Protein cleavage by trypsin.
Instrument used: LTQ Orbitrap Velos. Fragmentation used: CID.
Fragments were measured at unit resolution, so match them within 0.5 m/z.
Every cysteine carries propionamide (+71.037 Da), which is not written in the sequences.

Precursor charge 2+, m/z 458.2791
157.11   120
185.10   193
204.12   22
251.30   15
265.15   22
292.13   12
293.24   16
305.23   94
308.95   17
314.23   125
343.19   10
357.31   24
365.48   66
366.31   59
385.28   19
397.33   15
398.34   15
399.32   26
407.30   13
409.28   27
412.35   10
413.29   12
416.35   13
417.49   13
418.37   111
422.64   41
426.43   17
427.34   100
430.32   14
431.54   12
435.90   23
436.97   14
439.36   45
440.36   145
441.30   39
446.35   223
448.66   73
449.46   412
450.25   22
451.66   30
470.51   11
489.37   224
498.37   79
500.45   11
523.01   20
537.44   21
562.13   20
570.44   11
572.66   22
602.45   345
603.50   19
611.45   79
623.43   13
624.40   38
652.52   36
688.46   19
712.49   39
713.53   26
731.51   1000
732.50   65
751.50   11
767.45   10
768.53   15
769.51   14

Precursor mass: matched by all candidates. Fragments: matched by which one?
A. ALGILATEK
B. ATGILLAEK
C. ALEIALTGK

C (ALEIALTGK). Matched b and y fragment ions: 6 for A, 3 for B and 15 for C.

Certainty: secure
Ions assigned:
y2: 204.12
y3: 305.23
y4: 418.37
y5: 489.37
y6: 602.45
y7: 731.51
b2: 185.10
b3: 314.23
b4: 427.34
b5: 498.37
b6: 611.45
b7: 712.49
b4-H2O: 409.28
a2: 157.11
a4: 399.32
parent-H2O++: 449.46
y6 isotope: 603.50
y7 isotope: 732.50